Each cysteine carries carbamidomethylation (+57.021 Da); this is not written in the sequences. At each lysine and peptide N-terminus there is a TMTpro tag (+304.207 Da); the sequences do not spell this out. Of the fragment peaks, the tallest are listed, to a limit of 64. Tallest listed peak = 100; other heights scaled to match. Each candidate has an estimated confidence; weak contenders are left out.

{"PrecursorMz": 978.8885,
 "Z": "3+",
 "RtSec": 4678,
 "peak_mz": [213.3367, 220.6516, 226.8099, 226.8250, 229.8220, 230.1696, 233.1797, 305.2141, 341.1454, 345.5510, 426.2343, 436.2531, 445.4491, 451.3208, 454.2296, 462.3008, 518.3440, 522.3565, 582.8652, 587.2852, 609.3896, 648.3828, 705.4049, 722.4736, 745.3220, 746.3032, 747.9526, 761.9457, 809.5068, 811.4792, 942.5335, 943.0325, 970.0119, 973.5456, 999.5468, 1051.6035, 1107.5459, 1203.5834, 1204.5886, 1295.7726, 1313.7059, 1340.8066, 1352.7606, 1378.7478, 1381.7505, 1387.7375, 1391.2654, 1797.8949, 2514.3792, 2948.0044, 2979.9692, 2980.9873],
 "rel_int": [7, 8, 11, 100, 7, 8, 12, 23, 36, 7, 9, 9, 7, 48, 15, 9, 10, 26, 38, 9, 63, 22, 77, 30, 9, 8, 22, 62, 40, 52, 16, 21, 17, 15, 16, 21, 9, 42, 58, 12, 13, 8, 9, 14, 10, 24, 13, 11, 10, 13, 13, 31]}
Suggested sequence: GKQLEMGGLVFDNQSLSAK
Estimated confidence: high, 99%
Mods: only the fixed ones | Molecular formula: C111[13C]21H219N27[15N]6O38S | Mass error: -1.0 ppm | Share of listed intensity explained: 51% | Bond coverage: 14 of 18 | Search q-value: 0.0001 | Protein match: Uncharacterized protein (Bd0498, Q6MQH0) | Order not shown by the fragments: G1-L4, F11-D12
Matched peaks: 451.3208 [y1] | 522.3565 [y2] | 609.3896 [y3] | 722.4736 [y4] | 809.5068 [y5] | 1051.6035 [y7] | 1313.7059 [y9] | 518.3440 [b4++] | 582.8652 [b5++] | 1295.7726 [b6] | 648.3828 [b6++] | 1352.7606 [b7] | 705.4049 [b8++] | 761.9457 [b9++] | 811.4792 [b10++] | 942.5335 [b12++] | 999.5468 [b13++] | 305.2141 [intact tag] | 943.0325 [b12++ iso1]

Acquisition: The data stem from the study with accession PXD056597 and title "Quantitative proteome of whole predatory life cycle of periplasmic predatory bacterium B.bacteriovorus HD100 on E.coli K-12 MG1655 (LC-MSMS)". Species: Bdellovibrio bacteriovorus HD100. Sample details: strain: HD100 and K-12 MG1655; material: cell pellet; genotype: wild type; medium: Ca/HEPES buffer. Digestion enzyme: trypsin. Acquisition was done on Orbitrap Fusion Lumos.